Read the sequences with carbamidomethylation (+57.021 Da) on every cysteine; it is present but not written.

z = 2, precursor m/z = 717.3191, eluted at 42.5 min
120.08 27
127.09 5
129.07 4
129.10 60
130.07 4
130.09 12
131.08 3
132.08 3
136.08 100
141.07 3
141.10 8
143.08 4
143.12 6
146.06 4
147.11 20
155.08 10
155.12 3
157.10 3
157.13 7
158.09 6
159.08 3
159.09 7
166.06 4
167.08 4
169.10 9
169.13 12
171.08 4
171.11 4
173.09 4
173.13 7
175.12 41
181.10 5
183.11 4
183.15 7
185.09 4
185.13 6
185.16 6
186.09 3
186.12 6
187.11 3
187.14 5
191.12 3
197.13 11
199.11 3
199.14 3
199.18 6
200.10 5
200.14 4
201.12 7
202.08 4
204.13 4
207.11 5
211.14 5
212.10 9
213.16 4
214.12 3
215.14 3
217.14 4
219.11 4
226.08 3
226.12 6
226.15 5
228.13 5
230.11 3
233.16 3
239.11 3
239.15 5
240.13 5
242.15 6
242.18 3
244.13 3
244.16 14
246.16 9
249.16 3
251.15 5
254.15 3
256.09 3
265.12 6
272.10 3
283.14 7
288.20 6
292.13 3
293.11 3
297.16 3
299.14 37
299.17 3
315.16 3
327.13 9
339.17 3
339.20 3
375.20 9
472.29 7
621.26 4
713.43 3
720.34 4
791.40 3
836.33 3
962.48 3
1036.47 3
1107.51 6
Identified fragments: 136.08: Imm-Y, 158.09: y1-NH3, 175.12: y1, 246.16: y2, 299.14: a2, 327.13: b2, 375.20: y3, 621.26: y5, 720.34: y6, 1036.47: y9, 1107.51: y10
Leading candidate: YYASTQVMDEAR (very likely)
Modifications: none; Precursor mass error: -3.9 ppm; Cleavages seen: 7 of 11

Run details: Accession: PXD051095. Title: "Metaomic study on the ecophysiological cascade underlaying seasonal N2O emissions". Experimental condition: organism: wastewater treatment plant microbial community; extract: total protein, tryptic peptides. Cleaved with trypsin. The mass spectrometer used was Q Exactive Plus, with HCD as the fragmentation method.